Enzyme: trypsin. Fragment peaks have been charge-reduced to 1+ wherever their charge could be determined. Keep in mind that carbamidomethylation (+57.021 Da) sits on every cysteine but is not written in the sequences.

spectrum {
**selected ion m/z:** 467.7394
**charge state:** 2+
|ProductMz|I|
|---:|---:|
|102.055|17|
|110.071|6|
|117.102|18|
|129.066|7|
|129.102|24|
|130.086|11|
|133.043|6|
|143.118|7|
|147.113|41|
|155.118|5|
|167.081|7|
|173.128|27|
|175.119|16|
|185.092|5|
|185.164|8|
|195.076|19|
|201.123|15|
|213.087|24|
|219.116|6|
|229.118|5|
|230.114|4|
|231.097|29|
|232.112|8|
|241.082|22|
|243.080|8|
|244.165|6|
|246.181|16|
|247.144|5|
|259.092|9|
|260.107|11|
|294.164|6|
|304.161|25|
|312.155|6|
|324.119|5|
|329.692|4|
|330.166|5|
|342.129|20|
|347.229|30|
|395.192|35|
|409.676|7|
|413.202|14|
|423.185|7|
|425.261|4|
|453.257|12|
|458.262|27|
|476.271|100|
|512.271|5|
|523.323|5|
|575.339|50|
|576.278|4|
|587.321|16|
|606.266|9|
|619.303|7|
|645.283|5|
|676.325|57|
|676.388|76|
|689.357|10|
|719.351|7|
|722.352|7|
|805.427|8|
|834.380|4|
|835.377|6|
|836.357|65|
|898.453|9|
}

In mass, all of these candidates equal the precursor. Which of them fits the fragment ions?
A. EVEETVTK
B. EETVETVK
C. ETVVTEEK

Which one? B, EETVETVK.

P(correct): 99%
Ions assigned: 102.06 -> a1 | 129.10 -> y1-H2O | 130.09 -> y1-NH3 | 147.11 -> y1 | 173.13 -> internal TV-CO | 201.12 -> internal TV | 229.12 -> internal VE | 231.10 -> a2 | 241.08 -> b2-H2O | 246.18 -> y2 | 259.09 -> b2 | 312.16 -> internal ETV-H2O | 329.69 -> y6-H2O^2 | 330.17 -> internal ETV | 342.13 -> b3-H2O | 347.23 -> y3 | 458.26 -> y4-H2O | 476.27 -> y4 | 575.34 -> y5 | 676.39 -> y6 | 805.43 -> y7